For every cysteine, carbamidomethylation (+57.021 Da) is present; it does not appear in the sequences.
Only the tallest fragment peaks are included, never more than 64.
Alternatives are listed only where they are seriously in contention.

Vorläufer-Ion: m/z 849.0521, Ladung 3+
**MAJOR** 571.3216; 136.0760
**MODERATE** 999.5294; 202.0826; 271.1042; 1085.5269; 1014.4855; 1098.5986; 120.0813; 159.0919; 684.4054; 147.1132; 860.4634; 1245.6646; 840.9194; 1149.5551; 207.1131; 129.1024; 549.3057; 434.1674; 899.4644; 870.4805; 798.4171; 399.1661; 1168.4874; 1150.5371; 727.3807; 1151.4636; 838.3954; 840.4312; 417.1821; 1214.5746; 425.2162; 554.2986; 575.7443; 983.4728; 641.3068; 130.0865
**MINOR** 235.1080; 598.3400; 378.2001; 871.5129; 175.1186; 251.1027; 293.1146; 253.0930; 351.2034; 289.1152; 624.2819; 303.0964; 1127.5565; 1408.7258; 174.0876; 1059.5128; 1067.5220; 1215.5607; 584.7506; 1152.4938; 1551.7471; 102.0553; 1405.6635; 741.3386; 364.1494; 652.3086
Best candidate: QIDHFPEDADYEADTAEYFLR
Match probability: 90%
Chemical formula: C114H157N27O40
Calculated mass: 2544.1081 Da
Precursor error: +10.3 ppm
Explained intensity: 30%
Neutral mass: 2544.134 Da
Order taken from the database: Q1-I2, D3-F5, P6-D10, Y18-L20
Labelled peaks:
immonium E: 102.0553
immonium F: 120.0813
immonium Y: 136.0760
y1: 175.1186
int(YEA): 364.1494
b10-H2O++: 575.7443
b10++: 584.7506
y4: 598.3400
b5-NH3: 624.2819
b5: 641.3068
y5: 727.3807
y6: 798.4171
y7: 899.4644
y8: 1014.4855
y9-H2O: 1067.5220
y9: 1085.5269
b10-NH3: 1151.4636
y19++: 1152.4938
b10: 1168.4874
y10: 1214.5746
Likely interfering peptide: NSSYFVEWIPNNVK, 2+, precursor 848.92. Ions: y1 147.1132, b2 202.0826, b3 289.1152, y5 571.3216, y6 684.4054, y7 870.4805, y8 999.5294, y9 1098.5986, y10 1245.6646, y11 1408.7258

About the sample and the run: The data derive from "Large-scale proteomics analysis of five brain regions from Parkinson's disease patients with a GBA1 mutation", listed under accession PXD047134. Biological source: Homo sapiens. Conditions of this sample: material: brain tissue; clinical group: idiopathic Parkinson's disease. Digest: trypsin. MS2 spectra: HCD, acquired on Q Exactive HF.